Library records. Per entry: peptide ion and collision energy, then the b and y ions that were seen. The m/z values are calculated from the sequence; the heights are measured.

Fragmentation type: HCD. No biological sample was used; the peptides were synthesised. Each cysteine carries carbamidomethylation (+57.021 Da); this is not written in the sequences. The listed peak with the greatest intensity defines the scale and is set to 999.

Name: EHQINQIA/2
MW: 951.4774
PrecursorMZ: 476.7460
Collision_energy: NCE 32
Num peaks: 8
203.1390 190 y2
267.1088 270 b2
311.6508 400 b5^2+
375.6801 160 b6^2+
395.1674 589 b3
508.2514 390 b4
622.2944 599 b5
750.3529 999 b6

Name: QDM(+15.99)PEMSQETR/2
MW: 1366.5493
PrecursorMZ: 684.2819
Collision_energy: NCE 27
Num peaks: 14
175.1190 32 y1
244.0928 111 b2
276.1666 111 y2
391.1282 190 b3
405.2092 48 y3
489.2215 412 y8^2+
533.2678 95 y4
562.7392 190 y9^2+
620.2998 317 y5
751.3403 222 y6
880.3829 63 y7
977.4357 999 y8
1124.4711 79 y9
1239.4980 32 y10

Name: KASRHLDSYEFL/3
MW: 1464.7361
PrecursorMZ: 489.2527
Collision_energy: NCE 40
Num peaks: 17
132.1019 999 y1
200.1394 20 b2
279.1703 320 y2
290.6693 40 b5^2+
347.2114 100 b6^2+
404.7249 410 b7^2+
408.2129 20 y3
443.2725 100 b4
448.2408 460 b8^2+
529.7725 310 b9^2+
580.3314 140 b5
594.2938 240 b10^2+
693.4155 70 b6
808.4424 250 b7
895.4744 130 b8
1058.5377 70 b9
1187.5803 90 b10

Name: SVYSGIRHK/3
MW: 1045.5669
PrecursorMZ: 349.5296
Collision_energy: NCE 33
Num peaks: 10
147.1128 669 y1
187.1077 150 b2
284.1717 120 y2
349.2088 180 y6^2+
430.7405 100 y7^2+
440.2728 100 y3
553.3569 70 y4
610.3784 579 y5
697.4104 999 y6
860.4737 40 y7

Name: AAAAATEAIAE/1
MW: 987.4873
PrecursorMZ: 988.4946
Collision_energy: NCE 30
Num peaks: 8
143.0815 79 b2
214.1186 238 b3
285.1557 715 b4
356.1928 579 b5
457.2405 295 b6
586.2831 999 b7
657.3203 908 b8
770.4043 216 b9